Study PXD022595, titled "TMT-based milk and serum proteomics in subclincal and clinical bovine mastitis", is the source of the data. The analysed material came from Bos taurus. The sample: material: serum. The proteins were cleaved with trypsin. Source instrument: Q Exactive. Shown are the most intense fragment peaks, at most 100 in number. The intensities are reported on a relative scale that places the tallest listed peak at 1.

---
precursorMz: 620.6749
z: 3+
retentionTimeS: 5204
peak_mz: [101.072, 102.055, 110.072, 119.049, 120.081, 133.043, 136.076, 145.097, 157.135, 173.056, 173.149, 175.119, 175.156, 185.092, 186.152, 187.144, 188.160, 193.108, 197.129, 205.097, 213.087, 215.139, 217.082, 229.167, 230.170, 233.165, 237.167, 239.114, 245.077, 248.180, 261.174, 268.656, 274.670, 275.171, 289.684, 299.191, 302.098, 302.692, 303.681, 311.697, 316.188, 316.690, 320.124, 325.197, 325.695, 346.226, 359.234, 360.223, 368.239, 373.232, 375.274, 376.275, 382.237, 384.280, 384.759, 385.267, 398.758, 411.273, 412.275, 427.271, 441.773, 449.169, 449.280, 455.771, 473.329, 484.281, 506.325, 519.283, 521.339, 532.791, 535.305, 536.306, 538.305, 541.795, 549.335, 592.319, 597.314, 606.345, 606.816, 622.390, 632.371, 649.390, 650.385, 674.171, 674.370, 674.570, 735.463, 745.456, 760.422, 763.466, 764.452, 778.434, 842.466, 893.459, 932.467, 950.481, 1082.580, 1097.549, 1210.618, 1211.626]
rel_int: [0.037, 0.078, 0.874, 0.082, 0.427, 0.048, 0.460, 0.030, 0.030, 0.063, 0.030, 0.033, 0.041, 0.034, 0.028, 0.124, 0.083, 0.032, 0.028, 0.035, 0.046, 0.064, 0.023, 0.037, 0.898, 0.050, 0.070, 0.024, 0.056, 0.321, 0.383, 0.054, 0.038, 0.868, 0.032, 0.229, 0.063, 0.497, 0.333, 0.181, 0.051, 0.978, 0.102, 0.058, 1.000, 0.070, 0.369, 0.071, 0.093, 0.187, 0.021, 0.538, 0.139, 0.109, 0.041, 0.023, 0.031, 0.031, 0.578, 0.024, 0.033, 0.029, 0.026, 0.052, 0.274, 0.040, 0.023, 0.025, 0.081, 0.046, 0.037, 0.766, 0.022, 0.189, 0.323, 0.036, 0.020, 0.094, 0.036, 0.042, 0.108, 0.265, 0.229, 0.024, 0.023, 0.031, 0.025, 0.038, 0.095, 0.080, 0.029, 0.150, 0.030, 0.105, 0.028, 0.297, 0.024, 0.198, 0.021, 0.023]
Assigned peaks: 376.275 = y1; 536.306 = y2; 268.656 = y2^2; 649.390 = y3; 325.197 = y3^2; 778.434 = y4; 893.459 = y5; 950.481 = y6; 1097.549 = y7; 299.191 = b1; 412.275 = b2; 549.335 = b3; 275.171 = b3^2; 650.385 = b4; 325.695 = b4^2; 763.466 = b5; 382.237 = b5^2; 455.771 = b6^2; 484.281 = b7^2; 1082.580 = b8; 541.795 = b8^2; 1211.626 = b9; 519.283 = y2-NH3; 760.422 = y4-H2O; 932.467 = y6-H2O; 632.371 = b4-H2O; 316.690 = b4-H2O^2; 745.456 = b5-H2O; 373.232 = b5-H2O^2; 532.791 = b8-H2O^2; 597.314 = b9-H2O^2; 384.280 = a2; 521.339 = a3; 622.390 = a4; 173.056 = internal GD; 187.144 = internal TL-CO; 197.129 = internal TL-H2O; 205.097 = internal FG; 215.139 = internal TL; 217.082 = internal DE-CO; 239.114 = internal HT; 245.077 = internal DE; 302.098 = internal GDE; 320.124 = internal FGD; 449.169 = internal FGDE; 102.055 = imm. E; 110.072 = imm. H; 120.081 = imm. F; 133.043 = imm. C(cam); 230.170 = tag ion
Likeliest peptide: [+229.1629]-S[-18.0106]LHTLFGDELC[+57.0215]K[+229.1629], 0.90
Calculated mass: 1859.0017 Da | Precursor error: +0.6 ppm | Backbone bonds with an ion: 11 of 11 | Protein's organism: Bos taurus | Order not shown by the fragments: none